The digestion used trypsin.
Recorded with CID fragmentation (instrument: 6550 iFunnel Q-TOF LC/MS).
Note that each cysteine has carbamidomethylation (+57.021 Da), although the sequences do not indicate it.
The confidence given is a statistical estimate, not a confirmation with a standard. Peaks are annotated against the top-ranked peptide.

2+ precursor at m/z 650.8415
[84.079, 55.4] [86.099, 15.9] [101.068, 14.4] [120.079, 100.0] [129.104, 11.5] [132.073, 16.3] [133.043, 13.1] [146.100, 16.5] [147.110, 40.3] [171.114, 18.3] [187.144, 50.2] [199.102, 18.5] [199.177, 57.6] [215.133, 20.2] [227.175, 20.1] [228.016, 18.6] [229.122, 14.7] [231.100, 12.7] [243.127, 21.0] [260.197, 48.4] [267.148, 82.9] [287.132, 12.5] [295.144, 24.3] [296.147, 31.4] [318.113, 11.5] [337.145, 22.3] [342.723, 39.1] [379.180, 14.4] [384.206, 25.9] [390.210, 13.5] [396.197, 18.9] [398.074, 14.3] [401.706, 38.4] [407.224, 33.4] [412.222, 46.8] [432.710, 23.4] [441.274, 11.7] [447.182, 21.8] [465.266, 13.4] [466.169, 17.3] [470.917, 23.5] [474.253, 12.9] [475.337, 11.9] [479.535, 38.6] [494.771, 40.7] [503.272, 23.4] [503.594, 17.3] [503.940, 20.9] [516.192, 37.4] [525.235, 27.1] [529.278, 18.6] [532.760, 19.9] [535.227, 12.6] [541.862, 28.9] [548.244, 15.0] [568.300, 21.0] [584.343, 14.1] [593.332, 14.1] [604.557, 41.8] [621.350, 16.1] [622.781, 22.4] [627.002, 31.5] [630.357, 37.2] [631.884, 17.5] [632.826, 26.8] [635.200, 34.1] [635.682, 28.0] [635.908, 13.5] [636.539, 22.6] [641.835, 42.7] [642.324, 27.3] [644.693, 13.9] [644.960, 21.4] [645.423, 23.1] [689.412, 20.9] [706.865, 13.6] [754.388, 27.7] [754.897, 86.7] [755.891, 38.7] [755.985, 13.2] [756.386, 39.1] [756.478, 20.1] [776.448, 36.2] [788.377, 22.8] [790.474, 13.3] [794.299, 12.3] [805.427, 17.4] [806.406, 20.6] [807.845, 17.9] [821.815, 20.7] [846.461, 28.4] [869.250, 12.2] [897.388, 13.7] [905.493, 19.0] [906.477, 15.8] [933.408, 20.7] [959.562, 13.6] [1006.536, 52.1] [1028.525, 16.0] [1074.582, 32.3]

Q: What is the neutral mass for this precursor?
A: Applying (m/z − 1.00728) × 2 yields 1299.668 Da.

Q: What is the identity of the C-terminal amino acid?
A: That is lysine (K).

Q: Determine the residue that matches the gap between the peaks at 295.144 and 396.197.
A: Taking the difference yields 101.053, in agreement with threonine (T), residue mass 101.048.

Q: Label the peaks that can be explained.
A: 86.099 -> immonium L/I, 120.079 -> immonium F, 129.104 -> y1-H2O, 147.110 -> y1, 260.197 -> y2, 267.148 -> a2, 295.144 -> b2, 396.197 -> b3, 494.771 -> y10-H2O(2+), 525.235 -> b4, 568.300 -> y11-H2O(2+), 641.835 -> parent-H2O(2+), 642.324 -> parent-NH3(2+), 689.412 -> y7, 776.448 -> y8, 905.493 -> y9, 1006.536 -> y10

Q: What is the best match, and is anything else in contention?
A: FFTESSGATLLK
Assignment confidence: 99%
Also possible: none

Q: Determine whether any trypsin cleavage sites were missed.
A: No site was missed.

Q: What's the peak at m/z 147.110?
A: The peak at m/z 147.110 comes from y1, that is, the last residue (K), charge 1+.